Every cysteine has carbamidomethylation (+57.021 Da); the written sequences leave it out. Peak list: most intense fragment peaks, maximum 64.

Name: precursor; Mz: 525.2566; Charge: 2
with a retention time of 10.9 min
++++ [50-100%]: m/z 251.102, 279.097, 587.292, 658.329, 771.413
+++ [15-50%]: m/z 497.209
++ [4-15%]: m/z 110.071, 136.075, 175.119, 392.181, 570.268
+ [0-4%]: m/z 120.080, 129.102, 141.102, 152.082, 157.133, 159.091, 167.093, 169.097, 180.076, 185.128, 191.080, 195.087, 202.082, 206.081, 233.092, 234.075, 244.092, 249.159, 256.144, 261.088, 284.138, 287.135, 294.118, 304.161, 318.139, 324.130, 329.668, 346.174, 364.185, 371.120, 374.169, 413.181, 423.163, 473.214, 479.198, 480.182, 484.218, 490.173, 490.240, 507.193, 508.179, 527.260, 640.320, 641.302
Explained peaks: 175.119 y1 | 304.161 y2 | 490.240 y3 | 587.292 y4 | 658.329 y5 | 329.668 y5++ | 771.413 y6 | 279.097 b2 | 392.181 b3 | 287.135 y2-NH3 | 473.214 y3-NH3 | 570.268 y4-NH3 | 640.320 y5-H2O | 641.302 y5-NH3 | 261.088 b2-H2O | 374.169 b3-H2O | 251.102 a2 | 364.185 a3 | 141.102 int. AP-CO | 157.133 int. IA-CO | 169.097 int. AP | 185.128 int. IA | 256.144 int. PW-CO | 284.138 int. PW | 413.181 int. PWE | 484.218 int. APWE | 136.075 Imm-Y | 159.091 Imm-W
Best hit: DYIAPWER
P(correct): 0.99
Other candidates: -
Mass error: +0.8 ppm
Matched intensity: 87%
Cleavages seen: 6 of 7
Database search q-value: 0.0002
Precursor neutral mass: 1048.499 Da
Stretches of unproven order: D1-Y2

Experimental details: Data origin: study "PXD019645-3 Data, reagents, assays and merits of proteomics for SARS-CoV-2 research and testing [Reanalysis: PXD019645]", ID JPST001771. Digestion: trypsin. For these measurements the instrument was Orbitrap Fusion Lumos.